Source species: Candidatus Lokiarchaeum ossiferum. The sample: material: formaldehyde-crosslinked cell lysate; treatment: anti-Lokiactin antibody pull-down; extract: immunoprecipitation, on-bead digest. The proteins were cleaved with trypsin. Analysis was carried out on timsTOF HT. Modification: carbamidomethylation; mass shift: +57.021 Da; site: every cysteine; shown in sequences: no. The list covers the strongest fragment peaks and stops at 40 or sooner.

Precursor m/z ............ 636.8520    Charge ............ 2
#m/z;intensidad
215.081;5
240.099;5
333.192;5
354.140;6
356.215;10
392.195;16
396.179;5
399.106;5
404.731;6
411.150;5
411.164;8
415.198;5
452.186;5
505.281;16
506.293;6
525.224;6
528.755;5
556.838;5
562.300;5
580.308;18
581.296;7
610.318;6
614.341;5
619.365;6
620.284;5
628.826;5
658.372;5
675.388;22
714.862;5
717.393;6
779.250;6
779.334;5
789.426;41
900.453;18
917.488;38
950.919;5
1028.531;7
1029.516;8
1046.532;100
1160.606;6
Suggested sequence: LIEQNGLINMK
Probability correct: 0.99
Elemental formula: C55H97N15O17S
Precursor error: -1.0 ppm
Explained intensity: 67%
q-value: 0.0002
Protein's organism: Candidatus Lokiarchaeum
Observed mass: 1271.689 Da
Order not fixed by the main ion series: G6-L7, N9-K11
Ions assigned:
| m/z | ion |
|---|---|
| 1046.532 | y9 |
| 789.426 | y7 |
| 917.488 | y8 |
| 675.388 | y6 |
| 900.453 | y8-NH3 |
| 580.308 | y10^2+ |
| 392.195 | y3 |
| 505.281 | y4 |
| 356.215 | b3 |
| 1029.516 | y9-NH3 |
| 1028.531 | y9-H2O |
| 581.296 | b5-NH3 |